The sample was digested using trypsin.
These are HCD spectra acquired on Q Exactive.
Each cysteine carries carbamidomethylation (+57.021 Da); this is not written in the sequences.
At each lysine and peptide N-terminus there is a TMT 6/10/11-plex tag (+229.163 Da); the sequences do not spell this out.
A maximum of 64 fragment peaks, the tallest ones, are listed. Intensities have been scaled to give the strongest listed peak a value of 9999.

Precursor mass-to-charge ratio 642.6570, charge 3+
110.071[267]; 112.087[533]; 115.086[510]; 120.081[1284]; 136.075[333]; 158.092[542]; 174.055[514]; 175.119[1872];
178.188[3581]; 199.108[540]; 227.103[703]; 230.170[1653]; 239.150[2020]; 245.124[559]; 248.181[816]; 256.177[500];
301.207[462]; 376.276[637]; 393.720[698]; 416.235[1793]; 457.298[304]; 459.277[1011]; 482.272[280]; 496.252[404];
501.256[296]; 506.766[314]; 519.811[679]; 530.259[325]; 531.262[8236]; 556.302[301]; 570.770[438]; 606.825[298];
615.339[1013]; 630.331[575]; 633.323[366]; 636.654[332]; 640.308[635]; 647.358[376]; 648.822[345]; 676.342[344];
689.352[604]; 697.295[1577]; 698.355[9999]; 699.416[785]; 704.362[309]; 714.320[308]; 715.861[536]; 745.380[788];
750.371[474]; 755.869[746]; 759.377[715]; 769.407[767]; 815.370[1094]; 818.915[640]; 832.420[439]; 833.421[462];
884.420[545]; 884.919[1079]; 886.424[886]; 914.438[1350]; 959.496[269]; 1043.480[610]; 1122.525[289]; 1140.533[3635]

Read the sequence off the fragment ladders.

The precursor at m/z 642.6570, charge 3+, has a neutral mass of 1924.949 Da.

y ladder from the C-terminus, baseline water + proton = 19.018:
y1 175.119: +156.101 = R
y 496.252: +321.133 = a gap that this step does not resolve
y 714.320: +218.068 = a gap that may be A + M(+15.99), or M + S (this step gives no order)
y 815.370: +101.050 = T
y 914.438: +99.068 = V
y 1043.480: +129.042 = E
y 1140.533: +97.053 = P
Remainder from the last y ion to MH+: 785.42 = a gap that this step does not resolve

In the b series, reading runs from the N-terminus and begins at a proton (1.007):
b1 301.207: +300.200 = A with the terminal +229.16
b2 416.235: +115.028 = D
b3 531.262: +115.027 = D
b4 630.331: +99.069 = V

Between the cleavages of b 630.331 and y 1140.533, by the precursor mass: 156.10 = R

The steps fix ADDVRPEVT[gap 218.068][gap 321.133]R, where a mass stands for residues that they leave open.

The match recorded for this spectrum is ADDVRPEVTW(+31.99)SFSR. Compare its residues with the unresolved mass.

Gap 218.068 -> W(+31.99) (218.069)
Gap 321.133 -> SFS (321.132)
Total: 1924.948 Da calculated, 1924.949 Da from the precursor.

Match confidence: 90%
Ions assigned:
112.087 imm R-17
120.081 imm F
158.092 y1-17
175.119 y1
199.108 int PE-28
227.103 int PE
230.170 tag ion
245.124 y2-17
256.177 int VR
301.207 b1
393.720 b5^2
416.235 b2
482.272 int VRPE
496.252 y4
506.766 b7^2
531.262 b3
556.302 b8^2
570.770 y9^2
606.825 b9^2
630.331 b4
636.654 precursor-18^3
640.308 y10-17^2
648.822 y10^2
689.352 y11-18^2
697.295 y5-17
698.355 y11^2
714.320 y5
715.861 b10^2
750.371 b11-18^2
755.869 y12^2
759.377 b11^2
769.407 b5-17
815.370 y6
914.438 y7
1043.480 y8
1122.525 y9-18
1140.533 y9